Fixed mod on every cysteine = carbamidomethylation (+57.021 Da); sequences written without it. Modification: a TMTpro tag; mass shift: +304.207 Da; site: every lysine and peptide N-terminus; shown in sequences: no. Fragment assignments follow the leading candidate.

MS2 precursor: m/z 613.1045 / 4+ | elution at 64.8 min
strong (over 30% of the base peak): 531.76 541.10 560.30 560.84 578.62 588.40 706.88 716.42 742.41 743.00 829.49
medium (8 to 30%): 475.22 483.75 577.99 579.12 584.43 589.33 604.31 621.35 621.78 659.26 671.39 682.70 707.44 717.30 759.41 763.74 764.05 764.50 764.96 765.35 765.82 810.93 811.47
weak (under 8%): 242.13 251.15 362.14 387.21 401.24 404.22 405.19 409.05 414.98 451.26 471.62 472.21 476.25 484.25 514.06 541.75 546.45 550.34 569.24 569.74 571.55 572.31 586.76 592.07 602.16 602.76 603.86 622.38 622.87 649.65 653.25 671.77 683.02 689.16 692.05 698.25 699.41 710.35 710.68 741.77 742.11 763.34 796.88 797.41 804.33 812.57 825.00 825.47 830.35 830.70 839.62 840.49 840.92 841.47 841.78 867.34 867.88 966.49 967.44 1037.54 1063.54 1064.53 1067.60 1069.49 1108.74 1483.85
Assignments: y3 +TQR at 404.22, y4 +A at 475.22, y5 +L at 588.40, y6 +Q at 716.42, y7 +L at 829.49, y8 +H at 966.49, y8²⁺ at 483.75, y10 +AA at 1108.74, y11²⁺ +V at 604.31, y15²⁺ at 825.00, b3 +AGL at 546.45, b10²⁺ at 671.39, b11²⁺ +A at 706.88, b12 +A at 1483.85, b12²⁺ at 742.41, b13²⁺ +H at 810.93, b13³⁺ at 541.10, b14³⁺ +L at 578.62, b16³⁺ +QL at 659.26, b17³⁺ +A at 682.70, b19³⁺ +TQ at 759.41, y3-NH3 at 387.21, y6-NH3 at 699.41, b9²⁺ or b15³⁺ at 621.78, y4+i at 476.25, y5+i at 589.33, y6+i at 717.30, y7+i at 830.35, y8+i at 967.44
Potential peptides: {"AGLVRPENTVAAHLQLATQR": "99%"}
PTMs: only the fixed ones
Calculated monoisotopic mass: 2448.3886 Da
Precursor mass error: +0.1 ppm
Matched intensity: 49%
Backbone bonds with an ion: 12 of 19
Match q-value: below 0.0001
Precursor neutral mass: 2448.389 Da
Residues the ladder does not order: A1-L3, V4-R5, P6-T9, T18-Q19

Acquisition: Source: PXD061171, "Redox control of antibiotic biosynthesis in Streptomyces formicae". The sample was prepared from Streptomyces formicae. Conditions of this sample: material: whole-cell biomass; medium: SFM agar; time: 5 days growth. Digested with trypsin. Instrument: Orbitrap Eclipse (fragmentation by CID). Expect fragment mass errors of up to 0.5 m/z.